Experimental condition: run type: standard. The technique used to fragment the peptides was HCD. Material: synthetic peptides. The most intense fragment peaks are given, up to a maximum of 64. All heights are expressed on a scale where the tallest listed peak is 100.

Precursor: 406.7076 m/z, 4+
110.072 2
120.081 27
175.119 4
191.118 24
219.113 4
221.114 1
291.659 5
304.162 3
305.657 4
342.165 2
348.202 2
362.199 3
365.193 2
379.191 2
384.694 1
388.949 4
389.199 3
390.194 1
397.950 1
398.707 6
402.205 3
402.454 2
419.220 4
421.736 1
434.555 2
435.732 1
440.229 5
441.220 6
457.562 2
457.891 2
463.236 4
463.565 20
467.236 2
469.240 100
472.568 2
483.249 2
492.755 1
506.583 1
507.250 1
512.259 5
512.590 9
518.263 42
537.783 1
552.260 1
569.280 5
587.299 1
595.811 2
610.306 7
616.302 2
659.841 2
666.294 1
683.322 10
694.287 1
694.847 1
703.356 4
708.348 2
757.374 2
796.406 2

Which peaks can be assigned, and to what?
m/z 175.119: y1
m/z 304.162: y2
m/z 441.220: y3
m/z 221.114: y3++
m/z 569.280: y4
m/z 683.322: y5
m/z 342.165: y5++
m/z 796.406: y6
m/z 398.707: y6++
m/z 467.236: y7++
m/z 595.811: y9++
m/z 659.841: y10++
m/z 440.229: y10+++
m/z 703.356: y11++
m/z 469.240: y11+++
m/z 518.263: y12+++
m/z 388.949: y12++++
m/z 219.113: b2
m/z 666.294: y5-NH3
m/z 390.194: y6-NH3++
m/z 587.299: y9-NH3++
m/z 694.847: y11-NH3++
m/z 191.118: a2
m/z 402.205: precursor-H2O++++
m/z 402.454: precursor-NH3++++
m/z 365.193: internal HLN
m/z 110.072: imm H
m/z 120.081: imm F
m/z 389.199: y12++++ isotope

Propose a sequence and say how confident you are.
AFSQRTHLNQHER
Conf.: 99%